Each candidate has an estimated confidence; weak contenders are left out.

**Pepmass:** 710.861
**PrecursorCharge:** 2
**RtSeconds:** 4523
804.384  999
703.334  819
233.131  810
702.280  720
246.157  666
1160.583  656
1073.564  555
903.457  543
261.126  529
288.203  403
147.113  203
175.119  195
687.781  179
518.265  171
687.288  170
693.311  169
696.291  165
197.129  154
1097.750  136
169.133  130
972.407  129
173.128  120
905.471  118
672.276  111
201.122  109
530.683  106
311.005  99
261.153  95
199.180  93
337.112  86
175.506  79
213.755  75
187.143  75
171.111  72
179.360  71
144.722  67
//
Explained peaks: {"175.119": "y1", "246.157": "y2", "703.334": "y7", "804.384": "y8", "903.457": "y9", "1073.564": "y11", "1160.583": "y12", "261.126": "b2", "518.265": "b5", "197.129": "b2-CH4SO", "233.131": "a2", "171.111": "int(GL)", "173.128": "int(LS-CO)", "201.122": "int(LS)"}
Plausible peptides:
#1 M(ox)LSGLVTPTSGDAR	99%
Mods: oxidation on M1; Monoisotopic mass: 1419.7028 Da; Matched intensity: 65%; Bonds covered: 7 of 13; From protein: Daunorubicin ABC transporter ATP-binding protein (B9G79_01585, A0A1Z3N4E3); Species: Bdellovibrio bacteriovorus; Order not fixed by the main ion series: M1-L2, G4-L5, P8-D12

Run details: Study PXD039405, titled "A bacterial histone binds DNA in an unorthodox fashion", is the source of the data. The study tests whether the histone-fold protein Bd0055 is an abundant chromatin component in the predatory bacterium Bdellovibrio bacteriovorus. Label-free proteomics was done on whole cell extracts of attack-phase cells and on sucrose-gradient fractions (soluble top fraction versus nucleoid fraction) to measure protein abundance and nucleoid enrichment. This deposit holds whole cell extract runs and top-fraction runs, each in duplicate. Recorded for this sample: organism: Bdellovibrio bacteriovorus; material: cells; extract: whole cell extract; method: Q Exactive, HCD, 120 min gradient. Protein digestion was performed with trypsin. MS2 fragmentation method: HCD.